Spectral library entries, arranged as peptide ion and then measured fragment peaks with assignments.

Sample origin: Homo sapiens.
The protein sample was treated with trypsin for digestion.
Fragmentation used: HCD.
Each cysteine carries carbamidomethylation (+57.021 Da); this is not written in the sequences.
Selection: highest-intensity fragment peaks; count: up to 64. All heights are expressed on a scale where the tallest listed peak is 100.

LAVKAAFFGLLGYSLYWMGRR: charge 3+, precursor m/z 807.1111
120.08   4 = immonium F
129.10   48
136.08   1 = immonium Y
143.12   1
155.12   2
157.13   9 = a2
175.12   5 = y1
185.13   27 = b2
228.14   1
228.17   15 = internal VK
239.18   4
284.20   7 = b3
290.15   1 = internal AAF
299.17   3
299.21   2 = internal AVK
327.20   2
370.25   1 = internal AVKA
398.24   2
412.29   4 = b4
418.25   1 = internal KAAF
455.33   1 = a5
465.32   4 = b5-18
483.33   12 = b5
526.37   2 = a6
554.37   7 = b6
644.81   4 = y10(2+)
688.34   2 = y5-17
701.44   1
701.86   3
707.71   3
712.71   26 = y18(3+)
735.42   1
745.73   8 = y19(3+)
758.41   1
769.41   3 = y20(3+)
769.75   6 = y20(3+) iso1
786.41   14 = y13(2+)
801.44   3 = prec-17(3+)
848.50   2 = b8
851.41   1
859.95   22 = y14(2+)
933.48   32 = y15(2+)
933.98   40 = y15(2+) iso1
960.49   1 = y16-17(2+)
965.48   1
969.00   56 = y16(2+)
995.51   1 = y17-18(2+)
996.01   2 = y17-17(2+)
1004.52   100 = y17(2+)
1051.51   3 = y8-17
1060.05   2 = y18-17(2+)
1060.55   4 = y18-17(2+) iso1
1068.57   34 = y18(2+)
1118.10   11 = y19(2+)
1153.62   3 = y20(2+)
1271.60   4 = y10-17
1288.65   1
1384.68   2 = y11-17
Chance of being right: 0.99

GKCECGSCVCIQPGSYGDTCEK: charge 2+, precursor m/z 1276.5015
237.13   3
290.08   4 = internal CE
346.15   6 = b3
532.35   4
537.23   23 = y4
605.48   4
687.54   3
709.28   18 = y6
779.28   5 = b7
872.34   7 = y7
939.32   6 = b8
959.38   6 = y8
1016.40   5 = y9
1038.38   6 = b9
1095.43   7 = y10-18
1113.45   100 = y10
1198.40   4 = b10
1223.49   5 = y11-18
1224.48   23 = y11-17
1311.48   6 = b11
1312.49   6 = b11 iso1
1439.54   23 = b12
1478.62   4
1514.62   8 = y13
2015.74   5 = b18
Chance of being right: 0.99

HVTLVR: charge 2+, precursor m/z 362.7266
110.07   65 = immonium H
134.99   1
136.08   3
138.07   5
142.10   2
149.02   7
158.09   4 = y1-17
164.12   10
173.13   3
175.12   20 = y1
187.14   3 = internal TL-28
192.11   3
209.14   65 = a2
215.14   5 = internal TL
237.13   35 = b2
257.16   9 = y2-17
274.19   2 = y2
276.14   2
296.20   2
353.72   6 = prec-18(2+)
370.24   2 = y3-17
387.27   5 = y3
426.23   2
433.26   2 = b4-18
444.29   6
451.27   4 = b4
470.31   3 = y4-18
471.29   3 = y4-17
488.32   100 = y4
499.30   3
524.24   2
543.36   1
569.38   5 = y5-18
587.39   65 = y5
Chance of being right: 0.99

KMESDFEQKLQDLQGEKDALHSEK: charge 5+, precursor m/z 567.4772
101.07   22 = immonium Q
102.05   16 = immonium E
104.05   10 = immonium M
110.07   22 = immonium H
120.08   65 = immonium F
129.10   100 = y1-18
130.09   11 = y1-17
136.07   10
147.11   16 = y1
201.12   7
226.12   8
233.09   7 = internal ME-28
240.13   11
250.63   7 = y4(2+)
261.09   9 = internal ME
358.21   9
363.19   24 = y3
371.85   7 = y10(3+)
452.23   12 = y12(3+)
464.25   14 = y8(2+)
500.25   15 = y4
527.59   7
548.27   7 = y10-18(2+)
557.28   64 = y10(2+)
561.54   8
563.31   18
564.07   24 = prec-17(5+)
564.27   41 = prec-17(5+) iso1
564.47   29 = prec-17(5+) iso2
564.67   17 = prec-17(5+) iso3
564.87   8
571.29   7
591.24   34 = b5
604.29   7
612.30   16 = y11-18(2+)
612.80   29 = y11-17(2+)
613.65   10 = y16(3+)
614.32   10
618.80   10 = b10(2+)
621.30   18 = y11(2+)
650.34   8
650.67   19
666.39   10
675.37   11
677.32   8
677.57   12
677.84   9
678.35   10
684.36   9 = y6
693.35   13
699.69   9
731.92   23
732.32   8
735.36   17 = y13(2+)
738.31   17 = b6
740.34   54 = b12(2+)
748.38   10 = y19(3+)
791.37   7
799.39   25 = y7
815.73   15 = y21(3+)
855.93   7 = y15(2+)
862.38   9
867.35   14 = b7
995.39   10
Chance of being right: 0.99

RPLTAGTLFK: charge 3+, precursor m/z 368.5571
110.07   12
113.59   13
120.08   53 = immonium F
129.10   63 = y1-18
130.09   46 = y1-17
136.08   42
145.10   9
147.11   75 = y1
152.11   8
157.11   10
183.11   14
185.16   36
187.14   19 = internal LT-28
195.11   20
197.13   8 = internal LT-18
213.16   11
215.14   13 = internal LT
217.14   10
226.16   11
228.13   12
230.11   9 = internal TAG
233.16   16
234.12   10
235.14   14
237.13   10 = b2-17
247.17   16
248.16   29
254.15   32
254.16   100 = b2
260.20   30
262.09   10
262.12   10
263.14   15
276.17   9 = y2-18
277.15   13 = y2-17
294.18   83 = y2
297.19   15
321.24   14
325.19   9
339.25   24 = a3
349.23   23 = b3-18
361.24   13
375.20   11
376.22   9
407.27   26 = y3
424.22   10
424.27   20
440.30   16 = a4
450.28   75 = b4-18
468.29   42 = b4
484.29   17
492.36   11
508.31   28 = y4
511.34   11
522.33   17
523.33   24
547.32   23 = y5-18
565.33   50 = y5
596.35   13 = b6
605.33   19
618.36   13 = y6-18
622.36   24
636.37   27 = y6
636.42   14
Chance of being right: 0.99